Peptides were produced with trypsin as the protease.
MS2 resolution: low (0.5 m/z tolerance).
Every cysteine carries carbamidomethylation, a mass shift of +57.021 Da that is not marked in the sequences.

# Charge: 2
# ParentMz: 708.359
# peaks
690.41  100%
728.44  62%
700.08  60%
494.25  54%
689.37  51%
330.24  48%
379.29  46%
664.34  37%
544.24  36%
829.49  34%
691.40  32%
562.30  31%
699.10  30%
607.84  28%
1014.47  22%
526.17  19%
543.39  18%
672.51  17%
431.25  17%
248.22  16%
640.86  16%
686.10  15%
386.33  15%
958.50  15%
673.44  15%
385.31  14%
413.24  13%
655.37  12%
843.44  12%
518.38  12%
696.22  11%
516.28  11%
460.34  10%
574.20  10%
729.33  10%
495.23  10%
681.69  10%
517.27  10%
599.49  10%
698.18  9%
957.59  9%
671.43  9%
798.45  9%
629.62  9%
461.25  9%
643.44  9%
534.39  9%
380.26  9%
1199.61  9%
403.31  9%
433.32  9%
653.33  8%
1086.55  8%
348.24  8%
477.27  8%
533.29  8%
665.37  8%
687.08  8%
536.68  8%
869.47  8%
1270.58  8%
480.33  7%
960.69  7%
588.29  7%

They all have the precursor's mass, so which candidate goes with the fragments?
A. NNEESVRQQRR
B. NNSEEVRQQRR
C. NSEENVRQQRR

C
Matched b and y ions per candidate: 5 for A, 5 for B and 7 for C.

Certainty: 0.99
Assigned peaks: 829.49 -> b_7; 699.10 -> parent-H2O²⁺; 607.84 -> y_9²⁺; 543.39 -> y_8²⁺ or b_9²⁺; 655.37 -> b_6-H2O; 460.34 -> b_4; 574.20 -> b_5; 957.59 -> b_8